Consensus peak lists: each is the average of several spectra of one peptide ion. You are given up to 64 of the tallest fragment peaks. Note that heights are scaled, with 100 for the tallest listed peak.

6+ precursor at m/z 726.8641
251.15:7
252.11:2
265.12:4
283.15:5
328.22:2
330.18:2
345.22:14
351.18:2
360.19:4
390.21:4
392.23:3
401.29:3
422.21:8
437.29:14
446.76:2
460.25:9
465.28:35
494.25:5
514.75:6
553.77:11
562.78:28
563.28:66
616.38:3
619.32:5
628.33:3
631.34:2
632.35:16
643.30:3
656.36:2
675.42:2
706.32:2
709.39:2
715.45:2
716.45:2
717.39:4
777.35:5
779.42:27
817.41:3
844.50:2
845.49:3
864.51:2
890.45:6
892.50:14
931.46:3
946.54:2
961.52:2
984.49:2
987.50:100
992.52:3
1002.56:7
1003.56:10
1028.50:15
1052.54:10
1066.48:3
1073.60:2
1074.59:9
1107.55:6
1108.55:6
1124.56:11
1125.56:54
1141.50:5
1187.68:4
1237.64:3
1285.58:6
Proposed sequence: TTDVTGTIELPEGVEM(ox)VM(ox)PGDNIKM(ox)VVTLIHPIAMDDGLR 60%
Ion assignments: 345.22 y3; 460.25 y4; 706.32 y6; 777.35 y7; 890.45 y8; 987.50 y9; 494.25 y9²⁺; 1124.56 y10; 562.78 y10²⁺; 1237.64 y11; 619.32 y11²⁺; 553.77 y10-H2O²⁺; 251.15 int(IH); 328.22 int(TLI); 465.28 int(TLIH)

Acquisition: Species of origin: Escherichia coli. Precursor fragmentation: HCD.